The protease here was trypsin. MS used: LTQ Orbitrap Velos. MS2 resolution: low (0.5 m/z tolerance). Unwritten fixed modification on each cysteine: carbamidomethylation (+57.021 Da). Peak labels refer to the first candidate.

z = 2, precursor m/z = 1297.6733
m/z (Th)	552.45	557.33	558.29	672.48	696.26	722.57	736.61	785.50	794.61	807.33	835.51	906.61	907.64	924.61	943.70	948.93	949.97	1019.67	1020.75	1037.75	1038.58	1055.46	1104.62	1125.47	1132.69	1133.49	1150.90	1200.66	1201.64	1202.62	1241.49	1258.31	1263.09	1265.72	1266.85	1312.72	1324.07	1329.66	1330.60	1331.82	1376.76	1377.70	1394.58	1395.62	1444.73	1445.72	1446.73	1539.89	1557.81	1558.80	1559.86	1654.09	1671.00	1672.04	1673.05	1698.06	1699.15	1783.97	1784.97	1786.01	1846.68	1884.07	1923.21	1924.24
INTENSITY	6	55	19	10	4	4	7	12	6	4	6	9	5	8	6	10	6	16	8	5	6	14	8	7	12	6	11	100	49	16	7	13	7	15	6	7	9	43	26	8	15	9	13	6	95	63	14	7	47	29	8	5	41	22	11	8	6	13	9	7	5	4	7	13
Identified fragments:
557.33 y5
672.48 y6 +D
785.50 y7 +L
943.70 y9 +SA
1200.66 y11 +PC
1329.66 y12 +E
1444.73 y13 +D
1557.81 y14 +L
1671.00 y15 +L
1783.97 y16 +L
1055.46 y19(2+) +PEV
924.61 b9
1037.75 b10 +L
1150.90 b11 +L
1265.72 b12 +D
1923.21 b18
1312.72 y12-NH3
1539.89 y14-H2O
906.61 b9-H2O
1019.67 b10-H2O
1132.69 b11-H2O
1376.76 b13-H2O
558.29 y5 isotope
907.64 b9-H2O isotope
1020.75 b10-H2O isotope
1133.49 b11-H2O isotope
1201.64 y11 isotope
1266.85 b12 isotope
1330.60 y12 isotope
1377.70 b13-H2O isotope
1445.72 y13 isotope
1558.80 y14 isotope
1672.04 y15 isotope
1784.97 y16 isotope
Peptide call: AIATEPEVLLLDEPCSALDPIATR (confidence 90%)
Modifications: only the fixed ones
Chemical formula: C113H188N28O39S
Monoisotopic mass: 2593.3309 Da
Matched intensity: 77%
Backbone bonds with an ion: 11 of 23
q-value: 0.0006
Order not shown by the fragments: A1-E5, P6-V8, P14-C15, S16-A17, P20-R24